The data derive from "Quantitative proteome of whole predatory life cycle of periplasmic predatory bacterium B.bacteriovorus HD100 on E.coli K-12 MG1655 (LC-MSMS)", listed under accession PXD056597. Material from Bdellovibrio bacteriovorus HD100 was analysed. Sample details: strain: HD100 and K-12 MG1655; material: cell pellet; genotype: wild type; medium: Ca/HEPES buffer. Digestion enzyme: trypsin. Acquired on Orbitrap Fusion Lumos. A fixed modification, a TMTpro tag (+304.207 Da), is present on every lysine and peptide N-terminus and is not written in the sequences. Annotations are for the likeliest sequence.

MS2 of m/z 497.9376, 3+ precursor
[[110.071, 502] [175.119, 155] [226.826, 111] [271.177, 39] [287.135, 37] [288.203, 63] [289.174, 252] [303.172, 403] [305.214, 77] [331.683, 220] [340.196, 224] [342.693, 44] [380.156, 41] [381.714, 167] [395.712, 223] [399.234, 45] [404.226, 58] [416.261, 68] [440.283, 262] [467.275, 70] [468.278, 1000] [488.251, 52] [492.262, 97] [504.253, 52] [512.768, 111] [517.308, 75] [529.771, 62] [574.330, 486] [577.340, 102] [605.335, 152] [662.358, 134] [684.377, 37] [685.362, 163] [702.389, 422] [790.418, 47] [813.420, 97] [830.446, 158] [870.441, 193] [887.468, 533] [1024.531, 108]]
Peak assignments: {"175.119": "y1 +R", "288.203": "y2 +I", "416.261": "y3 +Q", "517.308": "y4 +T", "574.330": "y5 +G", "702.389": "y6 +Q", "830.446": "y7 +Q", "887.468": "y8 +G", "1024.531": "y9 +H", "512.768": "y9(2+)", "468.278": "b1 +Y", "605.335": "b2 +H", "303.172": "b2(2+)", "662.358": "b3 +G", "331.683": "b3(2+)", "790.418": "b4 +Q", "395.712": "b4(2+)", "488.251": "b6(2+) +QG", "271.177": "y2-17", "399.234": "y3-17", "684.377": "y6-18", "685.362": "y6-17", "342.693": "y6-18(2+)", "813.420": "y7-17", "870.441": "y8-17", "504.253": "y9-17(2+)", "529.771": "b7-18(2+)", "440.283": "a1", "577.340": "a2", "492.262": "parent-17(3+)", "287.135": "internal-QGT", "110.071": "Imm-H", "305.214": "whole tag"}
Shortlist:
#1 YHGQQGTQIR (0.99)
Mods: only the fixed ones
Elemental formula: C58[13C]7H103N19[15N]2O19
Mass error: -0.3 ppm
Matched intensity: 87%
Protein's organism: Bdellovibrio bacteriovorus
Neutral mass: 1490.791 Da
Residues the ladder does not order: none